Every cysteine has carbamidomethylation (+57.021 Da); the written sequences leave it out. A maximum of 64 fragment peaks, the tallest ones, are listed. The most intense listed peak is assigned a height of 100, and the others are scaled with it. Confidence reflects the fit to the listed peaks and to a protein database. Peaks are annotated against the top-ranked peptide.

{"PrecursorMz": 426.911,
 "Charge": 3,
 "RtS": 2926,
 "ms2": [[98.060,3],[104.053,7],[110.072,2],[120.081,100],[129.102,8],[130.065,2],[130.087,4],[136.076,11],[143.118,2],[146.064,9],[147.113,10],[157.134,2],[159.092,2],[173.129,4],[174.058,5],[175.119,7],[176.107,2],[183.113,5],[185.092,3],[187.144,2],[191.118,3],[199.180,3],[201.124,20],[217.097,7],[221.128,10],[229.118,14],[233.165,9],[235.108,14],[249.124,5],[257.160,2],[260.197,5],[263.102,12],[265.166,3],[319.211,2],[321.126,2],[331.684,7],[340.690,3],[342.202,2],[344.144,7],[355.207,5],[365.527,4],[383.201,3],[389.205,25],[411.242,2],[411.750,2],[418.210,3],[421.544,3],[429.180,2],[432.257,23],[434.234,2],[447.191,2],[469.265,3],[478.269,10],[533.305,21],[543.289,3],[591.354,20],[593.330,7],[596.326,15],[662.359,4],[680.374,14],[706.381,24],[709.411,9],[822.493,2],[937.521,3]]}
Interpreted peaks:
175.119  y1 +R
411.242  y3 +HV
596.326  y5 +GQ
709.411  y6 +L
355.207  y6++
822.493  y7 +I
411.750  y7++
937.521  y8 +D
469.265  y8++
229.118  b2 +LD
342.202  b3 +L
257.160  y2-NH3
201.124  a2
110.072  Imm-H
Proposed peptides:
1. LDLDILGQHVR | 99%
Mods: none; Molecular formula: C56H95N17O17; Matched intensity: 17%; Source protein: Sodium/calcium exchanger membrane region domain-containing protein (PSYICH_LOCUS14691, A0A9P0DBS3); Measured neutral mass: 1277.711 Da

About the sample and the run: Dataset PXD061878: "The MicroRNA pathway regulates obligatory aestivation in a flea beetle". The sample comes from Psylliodes chrysocephalus. The sample: material: whole body, adult females (pool of 4). The proteins underwent trypsin digestion. Spectra from Q Exactive, fragmentation method HCD.